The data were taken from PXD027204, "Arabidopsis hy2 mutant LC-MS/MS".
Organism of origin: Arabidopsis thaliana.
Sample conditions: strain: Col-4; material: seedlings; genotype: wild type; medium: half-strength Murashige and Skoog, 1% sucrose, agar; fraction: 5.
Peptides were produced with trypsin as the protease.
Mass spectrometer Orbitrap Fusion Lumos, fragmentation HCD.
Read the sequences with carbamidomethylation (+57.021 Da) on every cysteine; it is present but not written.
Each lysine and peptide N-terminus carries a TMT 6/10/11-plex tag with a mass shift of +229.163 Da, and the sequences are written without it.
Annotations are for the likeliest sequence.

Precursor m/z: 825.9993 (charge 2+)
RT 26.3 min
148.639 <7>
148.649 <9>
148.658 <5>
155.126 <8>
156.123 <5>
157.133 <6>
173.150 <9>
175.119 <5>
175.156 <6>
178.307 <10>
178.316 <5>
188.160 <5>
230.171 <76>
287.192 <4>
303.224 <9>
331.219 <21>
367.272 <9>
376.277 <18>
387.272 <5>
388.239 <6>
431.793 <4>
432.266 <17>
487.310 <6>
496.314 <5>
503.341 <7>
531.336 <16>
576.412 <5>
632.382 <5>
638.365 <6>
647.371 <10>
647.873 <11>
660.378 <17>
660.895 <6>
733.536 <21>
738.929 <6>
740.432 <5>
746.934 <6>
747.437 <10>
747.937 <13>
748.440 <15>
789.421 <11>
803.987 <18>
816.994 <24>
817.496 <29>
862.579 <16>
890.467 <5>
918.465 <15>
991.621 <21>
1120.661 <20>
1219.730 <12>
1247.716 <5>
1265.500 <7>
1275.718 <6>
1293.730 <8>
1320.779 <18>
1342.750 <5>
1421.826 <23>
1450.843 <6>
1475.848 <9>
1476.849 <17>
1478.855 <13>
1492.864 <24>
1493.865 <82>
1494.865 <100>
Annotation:
376.277  y1 +K
733.536  y2 +K
862.579  y3 +E
991.621  y4 +E
496.314  y4(2+)
1120.661  y5 +E
1219.730  y6 +V
1320.779  y7 +T
660.895  y7(2+)
331.219  b1 +T
432.266  b2 +T
531.336  b3 +V
660.378  b4 +E
789.421  b5 +E
918.465  b6 +E
1275.718  b7 +K
638.365  b7(2+)
487.310  y4-18(2+)
303.224  a1
503.341  a3
632.382  a4
890.467  a6
816.994  prec-18(2+)
230.171  tag ion
817.496  prec-18(2+) 13C
Top hit: TTVEEEKK
Probability correct: 99%
Formula: C64[13C]12H130N13[15N]3O23
Precursor mass error: +1.9 ppm
Explained intensity: 45%
Cleavages seen: 7 of 7
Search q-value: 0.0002
Protein: Dehydrin ERD14 (ERD14, P42763)
Protein positions: 175-182
Species: Arabidopsis thaliana
Precursor neutral mass: 1649.984 Da
Order taken from the database: none